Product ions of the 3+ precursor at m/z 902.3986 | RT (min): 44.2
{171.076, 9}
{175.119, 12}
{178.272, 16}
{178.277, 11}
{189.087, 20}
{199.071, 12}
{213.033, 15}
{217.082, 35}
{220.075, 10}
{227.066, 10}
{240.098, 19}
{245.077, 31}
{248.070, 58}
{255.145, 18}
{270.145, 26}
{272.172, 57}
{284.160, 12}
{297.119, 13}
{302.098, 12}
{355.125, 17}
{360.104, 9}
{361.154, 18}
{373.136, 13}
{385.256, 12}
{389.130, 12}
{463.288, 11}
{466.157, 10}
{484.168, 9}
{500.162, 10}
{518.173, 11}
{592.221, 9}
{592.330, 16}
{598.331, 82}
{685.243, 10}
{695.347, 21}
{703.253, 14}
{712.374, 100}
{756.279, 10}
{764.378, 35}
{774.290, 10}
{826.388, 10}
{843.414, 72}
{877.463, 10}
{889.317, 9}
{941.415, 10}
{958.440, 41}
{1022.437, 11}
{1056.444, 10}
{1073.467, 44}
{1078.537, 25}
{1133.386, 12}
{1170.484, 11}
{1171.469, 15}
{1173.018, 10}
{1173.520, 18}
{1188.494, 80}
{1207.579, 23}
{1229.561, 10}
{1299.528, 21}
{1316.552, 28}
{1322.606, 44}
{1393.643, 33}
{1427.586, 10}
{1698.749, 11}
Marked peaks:
  463.288 y4
  592.330 y5
  764.378 y7
  877.463 y8
  1078.537 y10
  1207.579 y11
  1322.606 y12
  1393.643 y13
  1698.749 y16
  1022.437 y19++
  1173.018 y22++
  1229.561 y23++
  248.070 b2
  361.154 b3
  220.075 a2
  302.098 internal GDE
  389.130 internal GDES
  1173.520 y22++ isotope
Interpretation: SC(cam)LSTIESESSMAN(deam)ESNIGDESTKK
Probability: 99%
Mods: carbamidomethylation on C2 and deamidation on N14 | Precursor error: +1.8 ppm | Bond coverage: 12 of 24 | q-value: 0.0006 | Source protein: Minichromosome maintenance protein 5 (MCM5, P29496) | Residues: 210-234 | Organism: Saccharomyces cerevisiae | Order not shown by the fragments: S1-C2, S4-I6, E7-E9, S10-M12, S16-N17, G19-D20, S22-K25

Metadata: The biological material was derived from Saccharomyces cerevisiae. Experimental condition: run type: fraction series; material: purified MCM2-7 double hexamer-Sld3/Sld7 protein complex; treatment: BS3 crosslinking; dose: 5 mM BS3; extract: tryptic peptides, size exclusion enriched crosslinked peptides; fraction: SEC fraction 9. The protease used was trypsin. Data acquired on Orbitrap Fusion Lumos.